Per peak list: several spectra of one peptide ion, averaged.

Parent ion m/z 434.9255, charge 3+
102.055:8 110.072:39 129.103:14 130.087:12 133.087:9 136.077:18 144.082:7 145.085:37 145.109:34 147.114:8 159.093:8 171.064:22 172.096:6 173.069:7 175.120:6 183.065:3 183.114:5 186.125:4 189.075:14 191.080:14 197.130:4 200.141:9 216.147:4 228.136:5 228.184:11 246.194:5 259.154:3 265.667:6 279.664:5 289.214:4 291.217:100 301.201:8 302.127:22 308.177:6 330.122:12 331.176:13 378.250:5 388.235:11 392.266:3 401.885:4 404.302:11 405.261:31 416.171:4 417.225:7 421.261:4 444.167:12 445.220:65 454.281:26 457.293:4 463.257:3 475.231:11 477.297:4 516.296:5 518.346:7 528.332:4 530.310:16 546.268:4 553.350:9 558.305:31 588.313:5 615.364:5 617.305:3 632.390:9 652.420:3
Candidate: [iTRAQ4plex]-ADNIININK[iTRAQ4plex], probability 99%
Chemical formula: C51[13C]6H99N15[15N]2O17
Calculated mass: 1301.7547 Da
Identified fragments: 291.22 = y1, 405.26 = y2, 518.35 = y3, 632.39 = y4, 216.15 = b1, 331.18 = b2, 445.22 = b3, 558.31 = b4, 388.24 = y2-NH3, 615.36 = y4-NH3, 417.23 = a3, 530.31 = a4, 145.11 = cleaved tag

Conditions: Derived from Plasmodium falciparum. How were the ions fragmented? By HCD.